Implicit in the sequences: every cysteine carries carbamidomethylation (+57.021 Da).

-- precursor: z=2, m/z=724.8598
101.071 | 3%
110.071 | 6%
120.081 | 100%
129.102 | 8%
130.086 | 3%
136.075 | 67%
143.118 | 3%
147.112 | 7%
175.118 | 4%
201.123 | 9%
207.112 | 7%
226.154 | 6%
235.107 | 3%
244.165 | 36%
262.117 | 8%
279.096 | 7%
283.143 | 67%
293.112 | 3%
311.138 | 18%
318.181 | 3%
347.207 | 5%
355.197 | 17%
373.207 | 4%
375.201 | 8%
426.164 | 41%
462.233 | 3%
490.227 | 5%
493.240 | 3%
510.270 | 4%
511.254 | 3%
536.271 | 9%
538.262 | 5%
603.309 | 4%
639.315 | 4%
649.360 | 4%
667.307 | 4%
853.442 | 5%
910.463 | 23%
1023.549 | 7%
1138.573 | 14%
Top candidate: FYDIGGFLYEPK
Certainty: 0.99
Modifications: none
Elemental formula: C72H97N13O19
Monoisotopic mass: 1447.7024 Da
Cleavages seen: 8 of 11
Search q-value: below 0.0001
Source protein: Uncharacterized protein (PTTT1_LOCUS42662, A0A8J9TK28)
Location: 12-23
Protein's organism: Phaeodactylum tricornutum
Observed mass: 1447.705 Da
Peak labels:
- y1, 147.112
- y2, 244.165
- y3, 373.207
- y4, 536.271
- y7, 853.442
- y8, 910.463
- y9, 1023.549
- y10, 1138.573
- b2, 311.138
- b3, 426.164
- y1-H2O, 129.102
- y1-NH3, 130.086
- y2-H2O, 226.154
- y3-H2O, 355.197
- a2, 283.143
- int. GGF, 262.117
- int. YD, 279.096
- int. YE, 293.112
- int. GFL, 318.181
- int. IGGF, 375.201
- imm F, 120.081
- imm Y, 136.075

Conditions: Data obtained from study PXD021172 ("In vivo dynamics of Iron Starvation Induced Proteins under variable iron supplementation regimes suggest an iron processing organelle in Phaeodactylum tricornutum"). Organism: Phaeodactylum tricornutum. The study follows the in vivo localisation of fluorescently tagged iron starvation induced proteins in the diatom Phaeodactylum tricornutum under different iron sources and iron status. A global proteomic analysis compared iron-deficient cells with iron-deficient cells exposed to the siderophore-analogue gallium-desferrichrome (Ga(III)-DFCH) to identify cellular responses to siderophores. Conditions of this sample: material: cells. Peptides were produced with trypsin as the protease. Instrument: Q Exactive Plus.